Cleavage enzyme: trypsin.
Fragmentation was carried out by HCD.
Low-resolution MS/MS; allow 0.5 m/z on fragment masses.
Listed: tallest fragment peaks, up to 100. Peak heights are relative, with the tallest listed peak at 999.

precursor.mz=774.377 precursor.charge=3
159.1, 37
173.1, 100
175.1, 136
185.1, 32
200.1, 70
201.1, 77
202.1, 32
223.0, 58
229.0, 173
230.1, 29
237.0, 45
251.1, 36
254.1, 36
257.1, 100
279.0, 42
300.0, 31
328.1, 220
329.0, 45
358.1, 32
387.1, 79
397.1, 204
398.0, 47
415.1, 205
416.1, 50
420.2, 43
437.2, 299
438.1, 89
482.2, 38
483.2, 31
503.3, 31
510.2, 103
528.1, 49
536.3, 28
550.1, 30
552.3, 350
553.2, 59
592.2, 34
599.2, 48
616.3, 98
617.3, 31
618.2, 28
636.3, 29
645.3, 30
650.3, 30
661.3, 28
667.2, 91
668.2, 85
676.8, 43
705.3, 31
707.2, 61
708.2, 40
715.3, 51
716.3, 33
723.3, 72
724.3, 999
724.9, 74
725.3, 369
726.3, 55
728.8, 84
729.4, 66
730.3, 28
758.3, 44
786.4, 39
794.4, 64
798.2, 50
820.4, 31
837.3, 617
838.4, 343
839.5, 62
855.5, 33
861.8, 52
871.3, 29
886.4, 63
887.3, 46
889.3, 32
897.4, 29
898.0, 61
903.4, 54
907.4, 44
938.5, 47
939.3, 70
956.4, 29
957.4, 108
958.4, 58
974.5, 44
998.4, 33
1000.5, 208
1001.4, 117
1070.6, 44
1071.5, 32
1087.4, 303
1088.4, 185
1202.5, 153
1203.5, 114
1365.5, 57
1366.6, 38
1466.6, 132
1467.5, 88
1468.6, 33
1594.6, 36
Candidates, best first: {"C[Pyro-carbamidomethyl]LASIAKKTYDSYLGDDYVR": 0.70}
Observed mass: 2320.109 Da
Matched peaks: {"724.3": "y6", "837.3": "y7", "552.3": "y4", "838.4": "y7 isotope", "1087.4": "y9", "437.2": "y3", "328.1": "b3", "1000.5": "y8", "415.1": "b4", "397.1": "b4-H2O", "1088.4": "y9 isotope", "229.0": "a2", "1202.5": "y10", "175.1": "y1", "1466.6": "y12", "1001.4": "y8 isotope", "1203.5": "y10 isotope", "510.2": "b5-H2O", "257.1": "b2", "667.2": "y5", "438.1": "y3 isotope", "1467.5": "y12 isotope", "707.2": "y6-NH3", "553.2": "y4 isotope", "1365.5": "y11", "861.8": "y14^2", "416.1": "b4 isotope", "528.1": "b5", "599.2": "b6", "398.0": "b4-H2O isotope", "938.5": "b9-H2O", "420.2": "y3-NH3", "1366.6": "y11 isotope", "855.5": "b8", "650.3": "y5-NH3", "897.4": "y15^2", "956.4": "b9", "661.3": "b12^2"}